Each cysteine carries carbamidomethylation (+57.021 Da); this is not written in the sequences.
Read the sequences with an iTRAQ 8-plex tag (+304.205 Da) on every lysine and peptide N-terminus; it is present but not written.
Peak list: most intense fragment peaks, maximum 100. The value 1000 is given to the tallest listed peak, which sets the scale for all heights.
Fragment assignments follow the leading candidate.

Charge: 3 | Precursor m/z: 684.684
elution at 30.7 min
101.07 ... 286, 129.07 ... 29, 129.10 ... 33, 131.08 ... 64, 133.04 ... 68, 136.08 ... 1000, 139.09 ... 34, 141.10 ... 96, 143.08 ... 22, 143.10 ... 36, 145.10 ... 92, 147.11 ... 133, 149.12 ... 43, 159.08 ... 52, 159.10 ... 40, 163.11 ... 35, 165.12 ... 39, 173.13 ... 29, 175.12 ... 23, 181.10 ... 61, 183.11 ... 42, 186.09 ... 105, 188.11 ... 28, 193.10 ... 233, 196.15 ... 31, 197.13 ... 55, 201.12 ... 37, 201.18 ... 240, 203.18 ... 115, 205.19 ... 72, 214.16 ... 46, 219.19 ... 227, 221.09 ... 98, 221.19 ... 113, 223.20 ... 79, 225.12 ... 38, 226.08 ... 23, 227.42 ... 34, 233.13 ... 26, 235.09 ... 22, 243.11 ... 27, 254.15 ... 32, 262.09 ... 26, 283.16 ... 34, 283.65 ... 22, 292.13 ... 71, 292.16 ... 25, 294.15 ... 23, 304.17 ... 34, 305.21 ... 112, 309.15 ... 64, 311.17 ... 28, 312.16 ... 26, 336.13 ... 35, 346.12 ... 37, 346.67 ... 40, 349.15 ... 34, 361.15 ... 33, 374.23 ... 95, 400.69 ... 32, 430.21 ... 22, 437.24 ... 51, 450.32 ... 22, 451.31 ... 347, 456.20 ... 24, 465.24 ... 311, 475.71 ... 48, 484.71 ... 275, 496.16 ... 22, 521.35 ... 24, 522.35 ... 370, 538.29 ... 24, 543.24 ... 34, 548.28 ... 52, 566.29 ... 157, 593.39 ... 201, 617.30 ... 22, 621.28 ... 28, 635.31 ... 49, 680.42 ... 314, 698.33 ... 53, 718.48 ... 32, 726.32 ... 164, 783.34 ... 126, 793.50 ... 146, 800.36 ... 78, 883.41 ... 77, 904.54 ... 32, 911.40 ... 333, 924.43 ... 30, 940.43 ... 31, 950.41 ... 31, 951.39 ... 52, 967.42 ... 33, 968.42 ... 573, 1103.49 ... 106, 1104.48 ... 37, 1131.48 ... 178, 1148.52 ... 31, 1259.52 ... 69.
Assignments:
451.31 y1 +K
522.35 y2 +A
593.39 y3 +A
680.42 y4 +S
793.50 y5 +L
465.24 b1 +C
566.29 b2 +T
726.32 b3 +C
783.34 b4 +G
911.40 b5 +Q
968.42 b6 +G
1131.48 b7 +Y
904.54 y6-NH3
548.28 b2-H2O
950.41 b6-H2O
951.39 b6-NH3
437.24 a1
538.29 a2
698.33 a3
883.41 a5
940.43 a6
1103.49 a7
131.08 int. SA-CO
143.08 int. AA
159.08 int. SA
173.13 int. LS-CO
183.11 int. LS-H2O
186.09 int. GQ
193.10 int. GY-CO
201.12 int. LS
221.09 int. GY
243.11 int. GQG
262.09 int. TC
292.13 int. YQ
101.07 imm Q
133.04 imm C(cam)
136.08 imm Y
305.21 cleaved tag
Peptide: CTCGQGYQLSAAK
Confidence in the match: secure, 99%
Mods: only the fixed ones | Bonds covered: 12 of 12 | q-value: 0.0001 | Precursor neutral mass: 2051.030 Da

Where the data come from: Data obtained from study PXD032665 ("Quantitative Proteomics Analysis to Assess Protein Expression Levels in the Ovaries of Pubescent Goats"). Taxon: Capra hircus. Sample conditions: strain: Anhui white goat; material: ovary; itraq mix: prepubertal and pubertal ovaries. Cleavage enzyme: trypsin. Note that the instrument was Q Exactive HF.